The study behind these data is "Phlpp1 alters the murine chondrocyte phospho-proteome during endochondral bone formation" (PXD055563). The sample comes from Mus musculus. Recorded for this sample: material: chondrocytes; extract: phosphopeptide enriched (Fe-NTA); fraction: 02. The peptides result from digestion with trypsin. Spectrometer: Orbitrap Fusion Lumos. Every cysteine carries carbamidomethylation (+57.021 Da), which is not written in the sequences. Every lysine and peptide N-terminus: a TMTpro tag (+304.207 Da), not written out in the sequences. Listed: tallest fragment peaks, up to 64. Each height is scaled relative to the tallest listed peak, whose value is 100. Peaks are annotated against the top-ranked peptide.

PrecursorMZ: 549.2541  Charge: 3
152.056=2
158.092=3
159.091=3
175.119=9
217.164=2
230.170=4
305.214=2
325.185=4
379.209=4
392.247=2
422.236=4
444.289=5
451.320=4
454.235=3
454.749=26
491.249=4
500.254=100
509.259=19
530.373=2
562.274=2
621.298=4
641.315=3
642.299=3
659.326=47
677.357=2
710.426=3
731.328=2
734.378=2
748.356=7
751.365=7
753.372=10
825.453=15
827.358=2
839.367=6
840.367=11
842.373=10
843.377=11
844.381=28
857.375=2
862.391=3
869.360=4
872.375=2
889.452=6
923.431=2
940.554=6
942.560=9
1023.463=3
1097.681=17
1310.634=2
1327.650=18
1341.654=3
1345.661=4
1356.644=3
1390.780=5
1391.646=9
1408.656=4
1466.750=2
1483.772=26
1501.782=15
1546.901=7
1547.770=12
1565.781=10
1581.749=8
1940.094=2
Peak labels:
ion	m/z
y1-NH3	158.092
imm W	159.091
y1	175.119
tag ion	305.214
a2	530.373
y4	562.274
y5-H2O	641.315
y5-NH3	642.299
y5	659.326
y7-H3PO4	843.377
b5-H3PO4	889.452
b5-CH4SO	923.431
Top candidate: RPM(ox)S(ph)DPSWNR
Probability correct: 0.90
Formula: C60[13C]7H106N19[15N]2O23PS; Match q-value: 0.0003; Source protein: GTPase-activating protein and VPS9 domain-containing protein 1 (Gapvd1, Q6PAR5); Protein's organism: Mus musculus; Order not shown by the fragments: R1-D5, S7-N9